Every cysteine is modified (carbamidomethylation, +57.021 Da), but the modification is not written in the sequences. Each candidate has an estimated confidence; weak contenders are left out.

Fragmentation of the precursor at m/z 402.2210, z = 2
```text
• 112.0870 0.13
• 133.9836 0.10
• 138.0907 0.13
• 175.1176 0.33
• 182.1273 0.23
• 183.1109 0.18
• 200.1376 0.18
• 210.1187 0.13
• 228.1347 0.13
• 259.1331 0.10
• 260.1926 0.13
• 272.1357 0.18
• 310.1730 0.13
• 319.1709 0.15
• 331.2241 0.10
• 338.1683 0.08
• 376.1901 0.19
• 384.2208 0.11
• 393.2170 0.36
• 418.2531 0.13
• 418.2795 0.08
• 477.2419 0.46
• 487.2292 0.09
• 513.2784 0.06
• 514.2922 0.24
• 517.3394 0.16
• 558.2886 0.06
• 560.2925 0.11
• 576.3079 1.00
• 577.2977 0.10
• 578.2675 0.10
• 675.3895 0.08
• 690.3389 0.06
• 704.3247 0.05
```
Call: QVVTGSGR
Confidence in the match: high, 99%
Runners-up: none
Modifications: none
Chemical formula: C32H58N12O12
Theoretical neutral mass: 802.4297 Da
Backbone bonds with an ion: 6 of 7
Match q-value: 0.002
Precursor neutral mass: 802.427 Da
Stretches of unproven order: S6-G7
Fragment assignments:
576.31: y6
477.24: y5
393.22: p-H2O^2+
175.12: y1
376.19: y4
200.14: a2
319.17: y3
112.09: imm. R-NH3
210.12: b2-H2O
228.13: b2
310.17: b3-NH3
675.39: y7
558.29: y6-H2O

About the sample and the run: Digestion of the proteins employed trypsin. Analysis was carried out on TripleTOF 5600.